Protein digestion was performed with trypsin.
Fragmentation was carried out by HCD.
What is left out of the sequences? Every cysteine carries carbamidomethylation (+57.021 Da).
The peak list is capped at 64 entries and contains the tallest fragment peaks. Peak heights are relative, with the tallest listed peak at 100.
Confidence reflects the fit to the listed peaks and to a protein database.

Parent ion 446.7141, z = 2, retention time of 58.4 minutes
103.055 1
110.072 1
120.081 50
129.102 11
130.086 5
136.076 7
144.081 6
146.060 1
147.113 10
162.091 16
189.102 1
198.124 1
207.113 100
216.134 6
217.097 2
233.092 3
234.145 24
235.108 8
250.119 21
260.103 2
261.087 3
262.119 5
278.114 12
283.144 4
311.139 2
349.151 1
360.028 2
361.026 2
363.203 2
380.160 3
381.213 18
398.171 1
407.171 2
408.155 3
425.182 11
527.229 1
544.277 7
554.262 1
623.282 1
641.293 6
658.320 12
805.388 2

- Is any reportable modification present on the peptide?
  Negative.

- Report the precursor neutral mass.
  It comes to 891.414 Da, via (m/z − 1.00728) × 2.

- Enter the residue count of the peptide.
  Its length is 7 residues.

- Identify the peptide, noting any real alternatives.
  SFNYFSK
Probability correct: 0.99
Other candidates: none

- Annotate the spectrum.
  m/z 207.113: a2
m/z 120.081: F immonium
m/z 234.145: y2
m/z 250.119: internal NY-CO
m/z 381.213: y3
m/z 278.114: internal NY
m/z 658.320: y5
m/z 129.102: y1-H2O
m/z 425.182: internal FNY
m/z 147.113: y1
m/z 235.108: b2
m/z 136.076: Y immonium
m/z 544.277: y4
m/z 641.293: y5-NH3
m/z 216.134: y2-H2O
m/z 130.086: y1-NH3
m/z 262.119: internal FN
m/z 283.144: internal YF-CO
m/z 380.160: internal YFS-H2O
m/z 363.203: y3-H2O
m/z 311.139: internal YF
m/z 217.097: b2-H2O
m/z 805.388: y6
m/z 398.171: internal YFS
m/z 349.151: b3

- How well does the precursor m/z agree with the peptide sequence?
  Calculated m/z: 446.7136; error: +1.1 ppm.

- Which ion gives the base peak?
  m/z 207.113 represents a2, namely the first 2 residues (SF), charge 1+, minus CO.

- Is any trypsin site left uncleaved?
  Missed cleavages: none.

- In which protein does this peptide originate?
  Cytochrome P450 2C55 (Cyp2c55, Q9D816), residues 53 to 59.